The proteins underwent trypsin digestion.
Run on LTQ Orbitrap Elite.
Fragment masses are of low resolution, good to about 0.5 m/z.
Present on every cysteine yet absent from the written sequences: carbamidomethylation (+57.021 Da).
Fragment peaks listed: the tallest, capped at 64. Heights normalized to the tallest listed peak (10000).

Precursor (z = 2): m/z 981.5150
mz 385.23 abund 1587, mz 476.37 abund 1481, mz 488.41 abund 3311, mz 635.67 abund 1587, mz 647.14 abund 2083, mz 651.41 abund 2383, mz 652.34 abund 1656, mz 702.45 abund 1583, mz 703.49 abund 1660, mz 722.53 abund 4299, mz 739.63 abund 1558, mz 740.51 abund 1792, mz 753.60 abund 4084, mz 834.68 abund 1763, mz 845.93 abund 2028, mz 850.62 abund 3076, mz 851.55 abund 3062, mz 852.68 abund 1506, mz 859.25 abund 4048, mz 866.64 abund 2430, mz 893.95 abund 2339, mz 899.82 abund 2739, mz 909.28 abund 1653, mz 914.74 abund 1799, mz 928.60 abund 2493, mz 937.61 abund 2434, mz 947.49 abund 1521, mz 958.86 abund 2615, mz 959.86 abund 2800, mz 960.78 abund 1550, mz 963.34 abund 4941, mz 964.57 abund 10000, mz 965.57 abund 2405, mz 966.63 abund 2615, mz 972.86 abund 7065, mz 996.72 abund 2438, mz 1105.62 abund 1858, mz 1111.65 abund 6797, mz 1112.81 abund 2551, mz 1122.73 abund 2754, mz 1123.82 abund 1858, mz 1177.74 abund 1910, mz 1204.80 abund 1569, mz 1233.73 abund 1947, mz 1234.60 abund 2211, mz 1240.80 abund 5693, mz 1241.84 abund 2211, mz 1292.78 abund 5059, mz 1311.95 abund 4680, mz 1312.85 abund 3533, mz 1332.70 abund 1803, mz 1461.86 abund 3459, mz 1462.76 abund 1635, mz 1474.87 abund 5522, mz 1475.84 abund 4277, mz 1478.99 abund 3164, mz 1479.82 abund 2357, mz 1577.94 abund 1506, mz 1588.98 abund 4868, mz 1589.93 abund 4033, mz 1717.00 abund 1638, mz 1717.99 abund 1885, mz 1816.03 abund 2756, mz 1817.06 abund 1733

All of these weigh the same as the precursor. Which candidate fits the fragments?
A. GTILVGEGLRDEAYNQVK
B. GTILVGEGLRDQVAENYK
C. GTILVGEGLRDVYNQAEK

A, sequence GTILVGEGLRDEAYNQVK. Number of matched b and y ions: 22 for A, 13 for B and 13 for C.

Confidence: firm
Identified fragments:
972.86 prec-H2O(2+)
1111.65 b11
1240.80 b12
1474.87 b14
1292.78 y11
1588.98 b15
1311.95 b13
722.53 y6
1475.84 b14 iso1
859.25 b16(2+)
1589.93 b15 iso1
1312.85 b13 iso1
1461.86 y13-NH3
488.41 y4
1478.99 y13
1816.03 b17
1122.73 y9
966.63 y8
1112.81 b11 iso1
996.72 b10
651.41 y5
1479.82 y13 iso1
1241.84 b12 iso1
647.14 y11(2+)
1717.99 b16 iso1
1105.62 y9-NH3
1123.82 y9 iso1
1817.06 b17 iso1
1717.00 b16
1462.76 y13-NH3 iso1
385.23 b4
702.45 y12-H2O(2+)
1577.94 y14